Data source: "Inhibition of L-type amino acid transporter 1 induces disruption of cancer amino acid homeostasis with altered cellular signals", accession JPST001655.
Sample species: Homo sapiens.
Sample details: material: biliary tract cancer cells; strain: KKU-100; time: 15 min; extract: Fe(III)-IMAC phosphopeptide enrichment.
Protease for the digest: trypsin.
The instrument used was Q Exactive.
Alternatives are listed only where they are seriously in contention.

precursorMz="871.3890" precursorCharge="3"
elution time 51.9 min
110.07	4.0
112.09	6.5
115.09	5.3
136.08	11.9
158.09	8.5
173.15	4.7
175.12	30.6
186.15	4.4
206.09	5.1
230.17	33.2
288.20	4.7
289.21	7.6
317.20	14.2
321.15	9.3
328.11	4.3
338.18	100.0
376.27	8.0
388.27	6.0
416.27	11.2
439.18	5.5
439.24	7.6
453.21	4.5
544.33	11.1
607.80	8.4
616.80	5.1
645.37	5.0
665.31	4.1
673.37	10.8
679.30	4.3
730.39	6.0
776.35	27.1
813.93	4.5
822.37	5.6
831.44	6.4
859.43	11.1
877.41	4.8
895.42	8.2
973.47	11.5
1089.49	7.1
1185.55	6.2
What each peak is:
m/z 112.09: Imm-R-NH3
m/z 136.08: Imm-Y
m/z 158.09: y1-NH3
m/z 175.12: y1
m/z 230.17: whole tag
m/z 289.21: a1
m/z 317.20: b1
m/z 321.15: y2-NH3
m/z 328.11: int(PDD)
m/z 338.18: y2
m/z 388.27: a2
m/z 416.27: b2
m/z 439.18: int(PPED)
m/z 453.21: y3
m/z 544.33: b3
m/z 607.80: y11-H3PO4++
m/z 645.37: a4
m/z 665.31: y12-H3PO4++
m/z 673.37: b4
m/z 679.30: y5
m/z 730.39: b5
m/z 776.35: y6
m/z 831.44: a6
m/z 859.43: b6
m/z 973.47: b7
m/z 1185.55: b9
Possible identities: {"[+229.1629]-SVQEGENPDDGVRGS[+79.9663]PPEDYR": "near certain, 99%"}
Modified residues: a TMT 6/10/11-plex tag on the N-terminus and phosphorylation on S15
Formula: C102[13C]4H164N30[15N]O44P
Intensity explained: 82%
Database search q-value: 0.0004
Protein: RNA-binding protein 34 (RBM34, P42696)
Position in protein: 14-34
Organism: Homo sapiens
Residues the ladder does not order: P8-D9, D10-S15, P17-E18